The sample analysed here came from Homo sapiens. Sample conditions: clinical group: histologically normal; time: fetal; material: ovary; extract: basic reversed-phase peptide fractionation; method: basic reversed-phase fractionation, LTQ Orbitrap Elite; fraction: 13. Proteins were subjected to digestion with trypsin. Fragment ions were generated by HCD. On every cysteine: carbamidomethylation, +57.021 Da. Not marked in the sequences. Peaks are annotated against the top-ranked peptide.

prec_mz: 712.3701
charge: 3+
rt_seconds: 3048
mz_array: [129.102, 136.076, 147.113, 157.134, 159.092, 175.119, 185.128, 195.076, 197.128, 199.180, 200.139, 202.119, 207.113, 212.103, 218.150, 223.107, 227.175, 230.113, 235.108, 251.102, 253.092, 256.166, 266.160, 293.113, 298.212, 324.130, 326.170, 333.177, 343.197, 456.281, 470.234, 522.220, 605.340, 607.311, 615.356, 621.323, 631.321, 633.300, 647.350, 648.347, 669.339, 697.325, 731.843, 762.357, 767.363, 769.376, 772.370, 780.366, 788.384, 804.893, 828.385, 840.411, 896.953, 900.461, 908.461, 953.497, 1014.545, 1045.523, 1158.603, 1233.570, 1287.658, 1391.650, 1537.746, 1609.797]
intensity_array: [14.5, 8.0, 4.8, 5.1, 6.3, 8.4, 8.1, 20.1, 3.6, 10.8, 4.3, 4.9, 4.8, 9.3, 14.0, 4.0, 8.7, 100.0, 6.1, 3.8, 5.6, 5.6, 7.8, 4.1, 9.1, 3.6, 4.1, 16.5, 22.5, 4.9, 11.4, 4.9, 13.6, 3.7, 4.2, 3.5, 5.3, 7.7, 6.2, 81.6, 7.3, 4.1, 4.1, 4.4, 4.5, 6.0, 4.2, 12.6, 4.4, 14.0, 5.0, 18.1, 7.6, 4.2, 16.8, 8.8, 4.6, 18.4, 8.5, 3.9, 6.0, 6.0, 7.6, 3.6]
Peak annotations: 147.113 (y1 +K), 218.150 (y2 +A), 333.177 (y3 +D), 470.234 (y4 +H), 633.300 (y5 +Y), 780.366 (y6 +F), 908.461 (y7 +K), 1045.523 (y8 +H), 1158.603 (y9 +L), 1287.658 (y10 +E), 1537.746 (y12 +SY), 769.376 (y12++), 804.893 (y13++ +A), 840.411 (y14++ +A), 896.953 (y15++ +L), 953.497 (y16++ +I), 230.113 (b2 +TQ), 343.197 (b3 +I), 456.281 (b4 +L), 129.102 (y1-H2O), 200.139 (y2-H2O), 762.357 (y6-H2O), 212.103 (b2-H2O), 326.170 (b3-NH3), 202.119 (a2), 157.134 (int(LA-CO)), 185.128 (int(LA)), 199.180 (int(IL-CO)), 223.107 (int(SY-CO)), 227.175 (int(IL)), 251.102 (int(SY)), 253.092 (int(HD)), 256.166 (int(LAA)), 266.160 (int(HK)), 293.113 (int(YE)), 298.212 (int(ILA)), 324.130 (int(HDA)), 136.076 (immonium Y)
Plausible peptides:
1. TQILAASYELHKFYHDAK (0.99)
Modifications: none | Chemical formula: C99H147N25O28 | Calculated mass: 2134.0847 Da | Precursor mass error: +1.7 ppm | Backbone bonds with an ion: 15 of 17